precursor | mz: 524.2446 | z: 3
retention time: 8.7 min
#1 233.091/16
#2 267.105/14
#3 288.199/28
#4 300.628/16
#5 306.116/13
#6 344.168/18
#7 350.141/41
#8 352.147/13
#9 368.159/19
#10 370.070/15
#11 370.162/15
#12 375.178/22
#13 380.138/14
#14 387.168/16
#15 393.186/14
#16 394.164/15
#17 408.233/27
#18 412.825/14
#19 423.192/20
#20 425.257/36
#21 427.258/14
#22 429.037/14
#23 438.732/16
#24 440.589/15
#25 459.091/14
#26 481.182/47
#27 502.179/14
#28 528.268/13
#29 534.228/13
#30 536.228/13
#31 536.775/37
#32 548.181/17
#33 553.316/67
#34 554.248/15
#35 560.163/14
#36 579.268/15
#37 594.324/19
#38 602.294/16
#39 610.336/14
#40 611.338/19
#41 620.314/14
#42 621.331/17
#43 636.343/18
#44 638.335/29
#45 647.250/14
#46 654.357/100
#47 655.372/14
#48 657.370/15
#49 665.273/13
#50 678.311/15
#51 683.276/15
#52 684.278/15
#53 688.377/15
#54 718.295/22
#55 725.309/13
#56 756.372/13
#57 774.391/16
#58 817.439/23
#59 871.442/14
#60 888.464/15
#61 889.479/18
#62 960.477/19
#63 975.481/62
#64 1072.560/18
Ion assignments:
mz,ion
233.091,internal TM
267.105,b2
288.199,y2
350.141,b3-H2O
368.159,b3
387.168,internal MPSA
408.233,y3-NH3
425.257,y3
481.182,b4-H2O
528.268,y9-NH3 2+
536.775,y9 2+
553.316,y4
602.294,y10 2+
636.343,y5-H2O
654.357,y5
665.273,b6-H2O
683.276,b6
817.439,y6
871.442,y7-NH3
888.464,y7
975.481,y8
1072.560,y9
Peptide call: EHTMPSAYTQHLR
Match probability: 99%
Molecular formula: C67H103N21O21S | Theoretical neutral mass: 1569.7358 Da | Mass error: -15.2 ppm | Explained intensity: 50% | Cleavages seen: 10 of 12 | Precursor neutral mass: 1569.712 Da

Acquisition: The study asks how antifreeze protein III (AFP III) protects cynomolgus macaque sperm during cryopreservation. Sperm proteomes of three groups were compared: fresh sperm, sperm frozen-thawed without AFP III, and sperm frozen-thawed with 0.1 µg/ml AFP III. The sample: organism: Macaca fascicularis; material: sperm. Digestion protease: trypsin. Instrument: timsTOF Pro.